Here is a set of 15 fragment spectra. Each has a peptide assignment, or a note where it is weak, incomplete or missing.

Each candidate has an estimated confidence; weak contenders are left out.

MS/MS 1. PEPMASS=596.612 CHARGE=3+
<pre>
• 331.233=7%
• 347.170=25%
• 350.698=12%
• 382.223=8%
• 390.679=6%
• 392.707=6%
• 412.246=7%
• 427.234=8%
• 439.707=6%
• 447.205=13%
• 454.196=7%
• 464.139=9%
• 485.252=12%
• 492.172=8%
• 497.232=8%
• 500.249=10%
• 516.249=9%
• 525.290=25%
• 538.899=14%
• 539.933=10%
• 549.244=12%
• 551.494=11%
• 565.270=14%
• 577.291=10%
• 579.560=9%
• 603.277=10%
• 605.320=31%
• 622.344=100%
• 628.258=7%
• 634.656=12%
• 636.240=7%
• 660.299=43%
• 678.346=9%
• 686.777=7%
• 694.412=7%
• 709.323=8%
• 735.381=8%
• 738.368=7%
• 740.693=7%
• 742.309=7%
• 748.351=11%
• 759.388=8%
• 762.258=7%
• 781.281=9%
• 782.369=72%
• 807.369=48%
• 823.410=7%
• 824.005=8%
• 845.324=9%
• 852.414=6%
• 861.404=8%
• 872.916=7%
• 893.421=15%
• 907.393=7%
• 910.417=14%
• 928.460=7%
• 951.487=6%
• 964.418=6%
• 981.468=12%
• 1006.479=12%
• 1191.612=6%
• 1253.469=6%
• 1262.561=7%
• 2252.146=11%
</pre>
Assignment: GGTFTD[Dehydrated]VFAQC[Carbamidomethyl]PGGHVR
Conf.: very weak, 15%
Also possible: GGT[Dehydrated]FTDVFAQC[Carbamidomethyl]PGGHVR, very weak, 10%; GGTFT[Dehydrated]DVFAQC[Carbamidomethyl]PGGHVR, very weak, 10%
Localization is not certain.
Annotated peaks for the leading candidate: 347.170 -> int(FAQ); 447.205 -> y8-NH3²⁺; 525.290 -> y5; 605.320 -> y6-NH3; 622.344 -> y6; 660.299 -> b7; 782.369 -> y7; 807.369 -> b8; 981.468 -> y9

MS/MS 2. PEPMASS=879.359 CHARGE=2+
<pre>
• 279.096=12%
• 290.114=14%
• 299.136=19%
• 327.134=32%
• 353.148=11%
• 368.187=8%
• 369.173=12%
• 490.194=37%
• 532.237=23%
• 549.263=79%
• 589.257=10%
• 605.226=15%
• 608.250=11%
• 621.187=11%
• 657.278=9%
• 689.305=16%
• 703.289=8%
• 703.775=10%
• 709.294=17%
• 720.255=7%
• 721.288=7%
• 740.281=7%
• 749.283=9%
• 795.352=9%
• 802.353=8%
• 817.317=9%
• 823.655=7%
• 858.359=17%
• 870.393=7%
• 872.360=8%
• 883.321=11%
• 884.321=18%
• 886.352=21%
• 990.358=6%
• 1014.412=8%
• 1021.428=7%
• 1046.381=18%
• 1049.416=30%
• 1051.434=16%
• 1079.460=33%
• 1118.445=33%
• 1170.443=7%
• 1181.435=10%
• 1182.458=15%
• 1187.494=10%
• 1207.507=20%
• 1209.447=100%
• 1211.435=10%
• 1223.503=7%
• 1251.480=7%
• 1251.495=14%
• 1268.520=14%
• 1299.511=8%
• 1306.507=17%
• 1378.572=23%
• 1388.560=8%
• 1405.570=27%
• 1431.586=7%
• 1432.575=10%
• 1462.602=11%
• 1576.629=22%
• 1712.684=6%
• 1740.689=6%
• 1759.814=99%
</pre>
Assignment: YYYVC[Carbamidomethyl]HYC[Carbamidomethyl]PVGNY
Conf.: very strong, 99%
Modified residues: carbamidomethylation on C5 and carbamidomethylation on C8 | Backbone bonds with an ion: 11 of 12 | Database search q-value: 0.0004 | Cleavage: one end was not made by the enzyme | Order not shown by the fragments: none
Annotated peaks: 279.096 -> y2-NH3; 299.136 -> a2; 327.134 -> b2; 353.148 -> y3; 490.194 -> b3; 532.237 -> y5-NH3; 549.263 -> y5; 589.257 -> b4; 605.226 -> b8²⁺; 621.187 -> int(C[Carbamidomethyl]HYC[Carbamidomethyl]); 703.289 -> b10²⁺; 709.294 -> y6; 749.283 -> b5; 858.359 -> a6; 872.360 -> y7; 886.352 -> b6; 1021.428 -> a7; 1049.416 -> b7; 1209.447 -> b8; 1251.495 -> y10-NH3; 1268.520 -> y10; 1306.507 -> b9; 1405.570 -> b10; 1431.586 -> y11; 1462.602 -> b11; 1576.629 -> b12

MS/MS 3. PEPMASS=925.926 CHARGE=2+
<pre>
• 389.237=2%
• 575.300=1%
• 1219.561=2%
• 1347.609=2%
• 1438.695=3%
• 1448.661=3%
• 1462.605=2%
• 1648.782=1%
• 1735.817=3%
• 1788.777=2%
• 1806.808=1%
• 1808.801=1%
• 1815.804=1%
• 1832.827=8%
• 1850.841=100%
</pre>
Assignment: DSSITQGPSFAYGELEK with a sodium ion in place of a proton (+21.982 Da); the site is not settled
Conf.: weak, 40%
Annotated peaks: 389.237 -> y3; 1219.561 -> y11; 1347.609 -> y12; 1448.661 -> y13; 1462.605 -> b14; 1648.782 -> y15; 1735.817 -> y16; 1850.841 -> precursor

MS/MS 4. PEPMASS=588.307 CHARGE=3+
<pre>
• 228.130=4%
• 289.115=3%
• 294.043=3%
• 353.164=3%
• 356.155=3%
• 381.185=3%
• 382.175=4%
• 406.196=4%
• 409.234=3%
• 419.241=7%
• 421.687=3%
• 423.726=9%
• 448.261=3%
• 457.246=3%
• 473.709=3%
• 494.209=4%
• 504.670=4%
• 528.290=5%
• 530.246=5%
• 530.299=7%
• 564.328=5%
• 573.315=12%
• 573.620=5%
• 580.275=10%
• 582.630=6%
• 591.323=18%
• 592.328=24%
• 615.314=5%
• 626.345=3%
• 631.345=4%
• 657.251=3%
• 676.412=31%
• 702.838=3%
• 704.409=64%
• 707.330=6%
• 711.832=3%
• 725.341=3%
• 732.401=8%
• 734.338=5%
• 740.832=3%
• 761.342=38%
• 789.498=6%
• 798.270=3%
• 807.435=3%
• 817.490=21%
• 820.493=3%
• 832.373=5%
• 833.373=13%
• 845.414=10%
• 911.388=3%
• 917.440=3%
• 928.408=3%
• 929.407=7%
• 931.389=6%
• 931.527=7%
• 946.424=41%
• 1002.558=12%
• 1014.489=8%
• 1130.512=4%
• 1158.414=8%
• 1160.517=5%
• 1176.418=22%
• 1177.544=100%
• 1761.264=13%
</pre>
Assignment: RVYATILNAGTNT[Dehydrated]DGSK
Conf.: weak, 40%
Also possible: RVYATILNAGT[Dehydrated]NTDGSK, very weak, 35%; RVYATILNAGTNTD[Dehydrated]GSK, very weak, 5%; RVYATILNAGTNTDGS[Dehydrated]K, very weak, 5%
Localization is not certain.
Annotated peaks for the leading candidate: 356.155 -> int(GTNT[Dehydrated]); 406.196 -> y4; 419.241 -> b3; 473.709 -> y10²⁺; 530.299 -> b10²⁺; 573.315 -> b5-H2O; 582.630 -> precursor-NH3³⁺; 591.323 -> b5; 676.412 -> a6; 704.409 -> b6; 761.342 -> y8; 789.498 -> a7; 817.490 -> b7; 832.373 -> y9; 928.408 -> y10-H2O; 929.407 -> y10-NH3; 931.527 -> b8; 946.424 -> y10; 1002.558 -> b9

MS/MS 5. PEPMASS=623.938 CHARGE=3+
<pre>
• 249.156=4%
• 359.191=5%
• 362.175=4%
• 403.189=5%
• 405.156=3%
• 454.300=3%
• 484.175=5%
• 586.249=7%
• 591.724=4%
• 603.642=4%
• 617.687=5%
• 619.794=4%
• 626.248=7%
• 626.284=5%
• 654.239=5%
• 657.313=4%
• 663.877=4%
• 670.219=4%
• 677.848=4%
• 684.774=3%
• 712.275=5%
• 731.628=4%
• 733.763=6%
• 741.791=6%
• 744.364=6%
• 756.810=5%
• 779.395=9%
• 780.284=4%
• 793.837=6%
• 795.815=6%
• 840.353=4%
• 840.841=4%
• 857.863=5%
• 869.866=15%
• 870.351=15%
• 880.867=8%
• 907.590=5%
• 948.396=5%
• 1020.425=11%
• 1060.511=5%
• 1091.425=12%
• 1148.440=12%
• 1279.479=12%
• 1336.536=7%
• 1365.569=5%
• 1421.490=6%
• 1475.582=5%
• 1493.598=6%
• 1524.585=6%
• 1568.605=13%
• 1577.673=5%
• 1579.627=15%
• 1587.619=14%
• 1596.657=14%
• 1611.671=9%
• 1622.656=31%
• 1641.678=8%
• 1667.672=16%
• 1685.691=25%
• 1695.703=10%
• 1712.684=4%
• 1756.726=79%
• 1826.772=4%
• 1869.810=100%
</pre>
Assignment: IAVYSC[Carbamidomethyl]PFDGMITETK + a calcium ion in place of two protons (+37.947 Da) (site open)
Conf.: strong, 90%
Annotated peaks: 359.191 -> y3-H2O; 586.249 -> y15³⁺; 712.275 -> y12²⁺; 779.395 -> y7; 869.866 -> y15-H2O²⁺; 870.351 -> y15-NH3²⁺; 1091.425 -> b9; 1148.440 -> b10; 1279.479 -> b11; 1336.536 -> y11; 1475.582 -> b13-H2O; 1493.598 -> b13; 1568.605 -> y13-H2O; 1622.656 -> b14; 1667.672 -> y14-H2O; 1685.691 -> y14; 1756.726 -> y15; 1869.810 -> precursor

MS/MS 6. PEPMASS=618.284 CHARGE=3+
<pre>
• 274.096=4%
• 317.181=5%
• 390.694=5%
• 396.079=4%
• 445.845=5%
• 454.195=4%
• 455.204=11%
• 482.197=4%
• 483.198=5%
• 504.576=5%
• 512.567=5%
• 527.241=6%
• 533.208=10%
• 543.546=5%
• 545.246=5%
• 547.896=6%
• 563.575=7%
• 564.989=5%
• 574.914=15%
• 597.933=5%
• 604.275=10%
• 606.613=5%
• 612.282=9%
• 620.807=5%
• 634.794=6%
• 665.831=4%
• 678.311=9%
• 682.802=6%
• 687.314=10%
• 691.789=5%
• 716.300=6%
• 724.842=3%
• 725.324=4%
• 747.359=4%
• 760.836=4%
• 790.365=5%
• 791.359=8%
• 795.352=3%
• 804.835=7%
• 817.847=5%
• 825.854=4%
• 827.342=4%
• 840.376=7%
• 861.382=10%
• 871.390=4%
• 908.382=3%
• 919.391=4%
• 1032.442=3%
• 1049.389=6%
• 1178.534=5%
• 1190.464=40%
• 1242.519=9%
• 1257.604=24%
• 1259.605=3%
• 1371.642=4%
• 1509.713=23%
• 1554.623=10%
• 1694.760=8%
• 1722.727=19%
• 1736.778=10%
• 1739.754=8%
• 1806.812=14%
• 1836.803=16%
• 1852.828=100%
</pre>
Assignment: ASN[Deamidated]AHNPPSDRDKESNI
Conf.: moderate, 70%
Annotated peaks: 482.197 -> b5; 612.282 -> precursor-H2O³⁺; 687.314 -> b13-H2O²⁺; 760.836 -> b14²⁺; 790.365 -> y14²⁺; 795.352 -> b15-H2O²⁺; 861.382 -> b16²⁺; 1257.604 -> y11; 1371.642 -> y12; 1694.760 -> y15; 1852.828 -> precursor

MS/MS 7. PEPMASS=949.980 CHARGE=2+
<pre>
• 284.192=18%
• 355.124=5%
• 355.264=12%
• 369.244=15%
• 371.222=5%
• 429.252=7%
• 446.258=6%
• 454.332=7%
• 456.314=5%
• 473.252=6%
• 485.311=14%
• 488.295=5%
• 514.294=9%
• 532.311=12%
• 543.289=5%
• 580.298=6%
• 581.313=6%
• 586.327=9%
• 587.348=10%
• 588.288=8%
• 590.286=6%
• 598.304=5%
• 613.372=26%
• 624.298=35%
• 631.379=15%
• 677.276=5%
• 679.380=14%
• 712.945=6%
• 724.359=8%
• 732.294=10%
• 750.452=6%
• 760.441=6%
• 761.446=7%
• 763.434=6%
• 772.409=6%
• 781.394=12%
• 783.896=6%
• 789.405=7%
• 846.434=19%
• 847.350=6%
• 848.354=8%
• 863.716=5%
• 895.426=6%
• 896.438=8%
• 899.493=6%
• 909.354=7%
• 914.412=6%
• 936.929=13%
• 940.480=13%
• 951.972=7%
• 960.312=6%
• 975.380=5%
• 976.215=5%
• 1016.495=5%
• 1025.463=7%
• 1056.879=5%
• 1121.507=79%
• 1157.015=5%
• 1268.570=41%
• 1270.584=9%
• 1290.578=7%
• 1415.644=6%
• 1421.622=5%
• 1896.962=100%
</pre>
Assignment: IAVVTFFPEN[Deamidated]GVSDFQK
Conf.: strong, 90%
Modified residues: deamidation on N10 | Backbone bonds with an ion: 6 of 16 | Order not shown by the fragments: I1-V3, V4-T5, P8-E9, N10-V12, S13-K17
Annotated peaks: 284.192 -> b3; 613.372 -> b6-H2O; 624.298 -> y5; 631.379 -> b6; 760.441 -> b7-H2O; 895.426 -> y8; 1121.507 -> y10; 1268.570 -> y11; 1415.644 -> y12

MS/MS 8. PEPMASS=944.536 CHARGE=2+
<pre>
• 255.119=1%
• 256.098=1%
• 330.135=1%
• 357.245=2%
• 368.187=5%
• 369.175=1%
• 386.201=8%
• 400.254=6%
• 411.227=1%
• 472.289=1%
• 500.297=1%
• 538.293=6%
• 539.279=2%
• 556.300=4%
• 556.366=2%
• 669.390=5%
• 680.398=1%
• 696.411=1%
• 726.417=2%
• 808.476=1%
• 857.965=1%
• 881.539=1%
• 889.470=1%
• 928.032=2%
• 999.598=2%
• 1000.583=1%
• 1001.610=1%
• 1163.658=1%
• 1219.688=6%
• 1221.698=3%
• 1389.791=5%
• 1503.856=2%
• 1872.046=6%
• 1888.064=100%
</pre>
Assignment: NASLIGLGYTQTLRPGVK
Conf.: very strong, 99%
Modified residues: none | Backbone bonds with an ion: 9 of 17 | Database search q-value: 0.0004 | Cleavage: one end was not made by the enzyme | Order not shown by the fragments: N1-S3, T10-L13, P15-K18
Annotated peaks: 368.187 -> b4-H2O; 369.175 -> b4-NH3; 386.201 -> b4; 400.254 -> y4; 500.297 -> y9²⁺; 538.293 -> b6-H2O; 539.279 -> b6-NH3; 556.300 -> b6; 556.366 -> y5; 669.390 -> b7; 726.417 -> b8; 808.476 -> y15²⁺; 889.470 -> b9; 999.598 -> y9; 1219.688 -> y11; 1389.791 -> y13; 1888.064 -> precursor

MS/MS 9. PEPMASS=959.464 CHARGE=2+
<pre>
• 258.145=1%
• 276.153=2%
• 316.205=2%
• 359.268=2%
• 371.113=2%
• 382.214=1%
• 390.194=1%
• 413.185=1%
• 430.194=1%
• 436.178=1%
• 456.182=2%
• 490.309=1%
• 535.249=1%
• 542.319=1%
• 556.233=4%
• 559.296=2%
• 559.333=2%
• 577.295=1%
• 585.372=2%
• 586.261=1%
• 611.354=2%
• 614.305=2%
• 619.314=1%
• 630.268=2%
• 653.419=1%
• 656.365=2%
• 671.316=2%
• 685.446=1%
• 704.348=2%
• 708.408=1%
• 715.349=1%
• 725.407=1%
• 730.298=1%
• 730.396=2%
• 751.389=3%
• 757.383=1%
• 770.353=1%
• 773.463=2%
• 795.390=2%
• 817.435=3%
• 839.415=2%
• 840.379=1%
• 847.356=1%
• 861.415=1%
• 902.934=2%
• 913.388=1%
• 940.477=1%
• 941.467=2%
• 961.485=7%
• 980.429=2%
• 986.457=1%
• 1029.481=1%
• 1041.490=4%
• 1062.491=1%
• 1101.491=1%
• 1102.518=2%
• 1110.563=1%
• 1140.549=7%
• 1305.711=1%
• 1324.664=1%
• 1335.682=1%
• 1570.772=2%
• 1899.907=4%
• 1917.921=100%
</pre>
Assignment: GGSFSGTLAVSDGLLSGNEK and a sodium ion in place of a proton (+21.982 Da), position not fixed by the fragments
Conf.: weak, 40%
Annotated peaks: 258.145 -> y2-H2O; 276.153 -> y2; 390.194 -> y3; 430.194 -> y4-NH3; 436.178 -> b5; 704.348 -> y14-H2O²⁺; 817.435 -> y8; 1041.490 -> y10; 1101.491 -> b12; 1140.549 -> y11; 1324.664 -> y13

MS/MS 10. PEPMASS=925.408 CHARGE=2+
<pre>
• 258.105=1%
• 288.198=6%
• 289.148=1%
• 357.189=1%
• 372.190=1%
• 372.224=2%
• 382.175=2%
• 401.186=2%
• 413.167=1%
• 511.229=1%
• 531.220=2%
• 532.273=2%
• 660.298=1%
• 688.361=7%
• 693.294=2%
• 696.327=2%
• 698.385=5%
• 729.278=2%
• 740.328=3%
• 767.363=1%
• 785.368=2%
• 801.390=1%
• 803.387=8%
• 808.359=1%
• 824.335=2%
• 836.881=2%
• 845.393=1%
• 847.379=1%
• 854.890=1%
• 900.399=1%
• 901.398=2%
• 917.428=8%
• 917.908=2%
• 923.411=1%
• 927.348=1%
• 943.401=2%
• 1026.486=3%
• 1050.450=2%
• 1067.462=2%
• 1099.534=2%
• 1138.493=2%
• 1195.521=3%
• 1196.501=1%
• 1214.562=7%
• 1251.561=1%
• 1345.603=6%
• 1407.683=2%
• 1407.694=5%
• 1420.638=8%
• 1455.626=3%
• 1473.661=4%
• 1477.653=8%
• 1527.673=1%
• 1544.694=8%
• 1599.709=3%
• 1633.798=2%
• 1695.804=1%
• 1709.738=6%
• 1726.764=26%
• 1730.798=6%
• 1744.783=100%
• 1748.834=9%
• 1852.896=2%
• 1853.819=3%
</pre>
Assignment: T[Dehydrated]SSVGP[Oxidation]GAGAGSVMGC[Carbamidomethyl]TEAR
Conf.: weak, 40%
Annotated peaks: 258.105 -> b3; 357.189 -> y3-H2O; 693.294 -> y6; 824.335 -> y7; 923.411 -> y8; 1026.486 -> b13; 1050.450 -> y10-NH3; 1067.462 -> y10; 1138.493 -> y11; 1195.521 -> y12; 1214.562 -> b15

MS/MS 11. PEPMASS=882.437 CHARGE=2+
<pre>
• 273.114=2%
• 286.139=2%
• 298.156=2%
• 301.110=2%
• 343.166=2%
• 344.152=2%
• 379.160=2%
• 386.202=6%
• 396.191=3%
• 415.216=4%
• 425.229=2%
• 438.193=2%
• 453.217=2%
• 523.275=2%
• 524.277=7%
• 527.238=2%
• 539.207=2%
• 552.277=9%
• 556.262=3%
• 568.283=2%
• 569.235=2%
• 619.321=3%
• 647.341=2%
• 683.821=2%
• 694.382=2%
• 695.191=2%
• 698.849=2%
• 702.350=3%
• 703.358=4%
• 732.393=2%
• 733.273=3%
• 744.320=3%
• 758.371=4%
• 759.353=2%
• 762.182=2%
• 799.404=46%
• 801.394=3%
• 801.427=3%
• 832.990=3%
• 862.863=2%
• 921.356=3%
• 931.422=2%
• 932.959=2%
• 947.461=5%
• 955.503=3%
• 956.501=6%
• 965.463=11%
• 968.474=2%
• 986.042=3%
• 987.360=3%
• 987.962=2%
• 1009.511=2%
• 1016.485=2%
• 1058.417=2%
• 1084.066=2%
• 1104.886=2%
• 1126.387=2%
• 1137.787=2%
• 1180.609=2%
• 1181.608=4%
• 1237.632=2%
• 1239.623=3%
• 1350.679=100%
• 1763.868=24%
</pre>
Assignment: GDAGLP[Oxidation]GPQGVPGGVGSP[Oxidation]GR
Conf.: very weak, 35%
Annotated peaks: 301.110 -> b4; 396.191 -> b5-H2O; 527.238 -> b6; 552.277 -> int(P[Oxidation]GPQGV); 619.321 -> y14²⁺; 702.350 -> y8; 732.393 -> y16²⁺; 799.404 -> y9; 947.461 -> b11-H2O; 955.503 -> y11; 965.463 -> b11; 1180.609 -> y13; 1237.632 -> y14; 1350.679 -> y15; 1763.868 -> precursor

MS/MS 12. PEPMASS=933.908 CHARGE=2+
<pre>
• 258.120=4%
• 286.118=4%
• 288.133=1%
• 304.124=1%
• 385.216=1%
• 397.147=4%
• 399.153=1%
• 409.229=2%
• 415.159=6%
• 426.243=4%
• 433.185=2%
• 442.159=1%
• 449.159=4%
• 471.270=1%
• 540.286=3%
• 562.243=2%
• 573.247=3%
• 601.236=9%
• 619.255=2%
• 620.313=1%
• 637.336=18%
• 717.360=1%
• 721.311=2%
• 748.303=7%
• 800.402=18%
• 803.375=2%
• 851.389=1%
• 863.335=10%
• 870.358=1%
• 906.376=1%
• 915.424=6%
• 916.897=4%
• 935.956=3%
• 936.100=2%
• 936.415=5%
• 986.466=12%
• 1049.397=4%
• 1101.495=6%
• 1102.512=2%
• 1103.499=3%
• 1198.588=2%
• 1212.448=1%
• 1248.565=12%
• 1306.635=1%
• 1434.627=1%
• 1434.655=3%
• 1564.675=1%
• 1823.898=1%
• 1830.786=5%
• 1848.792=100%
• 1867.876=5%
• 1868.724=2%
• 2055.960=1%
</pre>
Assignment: W[Oxidation]TEWFDADYPNPGPR
Conf.: moderate, 70%
Annotated peaks: 286.118 -> b2-H2O; 304.124 -> b2; 415.159 -> b3-H2O; 426.243 -> y4; 540.286 -> y5; 601.236 -> b4-H2O; 619.255 -> b4; 620.313 -> y6-NH3; 637.336 -> y6; 748.303 -> b5-H2O; 800.402 -> y7; 863.335 -> b6-H2O; 915.424 -> y8; 986.466 -> y9; 1049.397 -> b8-H2O; 1101.495 -> y10; 1212.448 -> b9-H2O; 1248.565 -> y11; 1434.655 -> y12

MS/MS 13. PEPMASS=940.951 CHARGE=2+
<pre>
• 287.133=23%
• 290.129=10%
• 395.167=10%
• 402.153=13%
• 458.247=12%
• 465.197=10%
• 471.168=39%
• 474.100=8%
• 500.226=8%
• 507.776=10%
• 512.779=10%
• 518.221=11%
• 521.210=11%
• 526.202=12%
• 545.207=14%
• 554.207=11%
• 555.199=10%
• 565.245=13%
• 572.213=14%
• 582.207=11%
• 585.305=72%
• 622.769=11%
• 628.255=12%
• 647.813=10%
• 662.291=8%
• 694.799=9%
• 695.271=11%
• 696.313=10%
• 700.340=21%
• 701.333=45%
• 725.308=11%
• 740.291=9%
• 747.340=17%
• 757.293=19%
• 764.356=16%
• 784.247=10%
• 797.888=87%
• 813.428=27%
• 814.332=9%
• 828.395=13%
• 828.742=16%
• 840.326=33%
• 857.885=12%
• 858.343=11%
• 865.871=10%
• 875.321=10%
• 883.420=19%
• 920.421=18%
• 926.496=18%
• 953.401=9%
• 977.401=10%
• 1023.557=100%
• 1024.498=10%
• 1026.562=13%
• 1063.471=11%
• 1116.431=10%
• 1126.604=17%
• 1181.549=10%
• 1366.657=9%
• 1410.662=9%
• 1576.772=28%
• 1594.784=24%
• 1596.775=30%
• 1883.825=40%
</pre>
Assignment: TGQPDEETPLLN[Deamidated]GAGPGAR
Conf.: strong, 90%
Modified residues: deamidation on N12 | Backbone bonds with an ion: 8 of 18 | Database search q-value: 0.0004 | Order not shown by the fragments: T1-Q3, P4-E6, G13-R19
Annotated peaks: 287.133 -> b3; 471.168 -> int(PDEE); 572.213 -> int(PDEET); 585.305 -> y7; 628.255 -> b6; 700.340 -> y8; 757.293 -> b7; 797.888 -> y16²⁺; 813.428 -> y9; 840.326 -> b8-H2O; 858.343 -> b8; 926.496 -> y10; 1023.557 -> y11; 1181.549 -> b11; 1576.772 -> y16-H2O; 1594.784 -> y16

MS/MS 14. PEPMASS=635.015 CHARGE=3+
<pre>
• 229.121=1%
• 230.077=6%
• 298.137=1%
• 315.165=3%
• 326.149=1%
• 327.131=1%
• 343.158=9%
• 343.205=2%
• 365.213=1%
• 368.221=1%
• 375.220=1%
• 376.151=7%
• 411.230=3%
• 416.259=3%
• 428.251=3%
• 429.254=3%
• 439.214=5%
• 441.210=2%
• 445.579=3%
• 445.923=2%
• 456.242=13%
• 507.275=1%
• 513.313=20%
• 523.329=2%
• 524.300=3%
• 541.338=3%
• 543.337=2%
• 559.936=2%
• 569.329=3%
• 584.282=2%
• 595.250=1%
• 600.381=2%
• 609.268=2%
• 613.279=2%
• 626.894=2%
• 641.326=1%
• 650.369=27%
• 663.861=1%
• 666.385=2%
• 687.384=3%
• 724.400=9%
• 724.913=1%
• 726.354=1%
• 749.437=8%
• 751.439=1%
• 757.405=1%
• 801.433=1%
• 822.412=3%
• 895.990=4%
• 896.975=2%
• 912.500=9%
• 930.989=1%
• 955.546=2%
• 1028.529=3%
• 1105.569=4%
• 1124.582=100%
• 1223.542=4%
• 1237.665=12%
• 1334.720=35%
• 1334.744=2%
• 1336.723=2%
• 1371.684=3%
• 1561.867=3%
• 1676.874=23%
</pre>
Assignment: LLNN[Deamidated]LPLPDYVHPQLR
Conf.: moderate, 65%
Also possible: LLN[Deamidated]NLPLPDYVHPQLR, very weak, 30%
Localization is not certain.
Annotated peaks for the leading candidate: 230.077 -> int(NN[Deamidated]); 343.158 -> int(LNN[Deamidated]); 375.220 -> y6²⁺; 376.151 -> int(PDY); 416.259 -> y3; 428.251 -> a4; 439.214 -> b4-NH3; 456.242 -> b4; 513.313 -> y4; 569.329 -> b5; 650.369 -> y5; 666.385 -> b6; 724.400 -> y12²⁺; 749.437 -> y6; 912.500 -> y7; 1124.582 -> y9; 1237.665 -> y10; 1334.720 -> y11; 1676.874 -> y14

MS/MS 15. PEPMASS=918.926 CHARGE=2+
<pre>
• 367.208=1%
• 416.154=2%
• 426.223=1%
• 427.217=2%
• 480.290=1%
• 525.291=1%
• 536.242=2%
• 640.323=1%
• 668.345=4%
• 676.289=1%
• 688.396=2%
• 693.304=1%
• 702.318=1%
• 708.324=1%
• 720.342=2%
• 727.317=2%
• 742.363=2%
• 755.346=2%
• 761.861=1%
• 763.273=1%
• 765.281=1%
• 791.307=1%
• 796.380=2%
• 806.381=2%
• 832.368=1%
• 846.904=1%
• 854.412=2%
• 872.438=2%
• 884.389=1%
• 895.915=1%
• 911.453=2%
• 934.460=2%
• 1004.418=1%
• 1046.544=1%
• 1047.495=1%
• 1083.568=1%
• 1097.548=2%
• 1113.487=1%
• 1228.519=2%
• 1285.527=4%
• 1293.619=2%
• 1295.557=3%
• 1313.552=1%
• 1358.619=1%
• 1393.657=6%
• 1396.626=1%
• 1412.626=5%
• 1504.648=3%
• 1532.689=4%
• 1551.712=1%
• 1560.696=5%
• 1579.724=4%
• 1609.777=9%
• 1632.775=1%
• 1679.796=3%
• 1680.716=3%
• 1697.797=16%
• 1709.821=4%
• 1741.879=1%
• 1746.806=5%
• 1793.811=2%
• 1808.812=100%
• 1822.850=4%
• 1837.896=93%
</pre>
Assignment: not identified

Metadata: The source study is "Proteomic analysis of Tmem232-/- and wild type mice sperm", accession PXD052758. Sample from Mus musculus. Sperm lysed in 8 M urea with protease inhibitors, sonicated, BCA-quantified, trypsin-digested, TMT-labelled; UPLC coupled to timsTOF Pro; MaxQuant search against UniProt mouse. Digestion was done with trypsin. The spectra were recorded on timsTOF Pro. Peaks come from MaxQuant's processed lists, in which most multiply charged fragments are given as 1+.